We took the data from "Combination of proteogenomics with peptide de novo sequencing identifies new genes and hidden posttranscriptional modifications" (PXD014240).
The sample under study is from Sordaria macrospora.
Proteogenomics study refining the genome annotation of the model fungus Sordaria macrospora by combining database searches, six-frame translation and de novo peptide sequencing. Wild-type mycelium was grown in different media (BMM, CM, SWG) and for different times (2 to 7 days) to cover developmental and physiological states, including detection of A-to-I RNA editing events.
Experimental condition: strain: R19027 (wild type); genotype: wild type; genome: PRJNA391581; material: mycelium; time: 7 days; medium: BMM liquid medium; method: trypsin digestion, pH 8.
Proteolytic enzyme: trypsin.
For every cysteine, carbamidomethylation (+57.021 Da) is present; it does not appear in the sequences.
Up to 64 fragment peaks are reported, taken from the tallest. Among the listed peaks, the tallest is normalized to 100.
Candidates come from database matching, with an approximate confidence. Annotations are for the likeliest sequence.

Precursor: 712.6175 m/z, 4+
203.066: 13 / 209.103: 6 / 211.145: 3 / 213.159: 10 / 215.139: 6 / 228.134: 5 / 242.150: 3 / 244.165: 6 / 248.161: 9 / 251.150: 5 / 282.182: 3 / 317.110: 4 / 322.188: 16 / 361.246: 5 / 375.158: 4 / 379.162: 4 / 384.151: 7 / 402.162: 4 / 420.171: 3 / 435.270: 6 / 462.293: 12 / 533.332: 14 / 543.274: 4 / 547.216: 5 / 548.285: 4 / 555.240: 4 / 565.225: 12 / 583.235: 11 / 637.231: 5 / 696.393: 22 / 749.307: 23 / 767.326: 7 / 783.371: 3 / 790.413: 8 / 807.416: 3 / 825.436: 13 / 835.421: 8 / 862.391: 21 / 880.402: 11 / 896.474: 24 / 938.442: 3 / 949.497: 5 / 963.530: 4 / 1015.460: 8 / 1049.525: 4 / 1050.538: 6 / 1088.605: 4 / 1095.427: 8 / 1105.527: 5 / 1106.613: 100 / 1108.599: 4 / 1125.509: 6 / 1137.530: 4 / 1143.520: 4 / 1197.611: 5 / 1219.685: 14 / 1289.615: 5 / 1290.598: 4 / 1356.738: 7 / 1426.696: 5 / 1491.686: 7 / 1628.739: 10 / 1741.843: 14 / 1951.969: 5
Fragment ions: 1106.613 y10; 896.474 y8; 696.393 y6; 322.188 int(IAH); 533.332 y5; 1741.843 b16; 1219.685 y11; 825.436 y7; 203.066 b2; 462.293 y4; 213.159 int(LV); 1628.739 b15; 248.161 y2; 1095.427 b10; 1491.686 b14; 1356.738 y12; 209.103 int(AH); 435.270 int(IAHL); 215.139 int(TL); 251.150 int(HL); 1951.969 b18; 361.246 y3; 1088.605 y10-H2O; 317.110 b3; 807.416 y7-H2O; 211.145 int(LP); 282.182 int(PIA)
Sequences that fit:
- SDNADYKEGDLVIAHLPIAEYATLTK | 99%
Modifications: none; Error: +2.5 ppm; Backbone bonds with an ion: 13 of 25; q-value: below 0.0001; Source protein: Dehydrogenase FUB6 (SMACR_05844, A0A8S8ZIN7); Position in protein: 89-114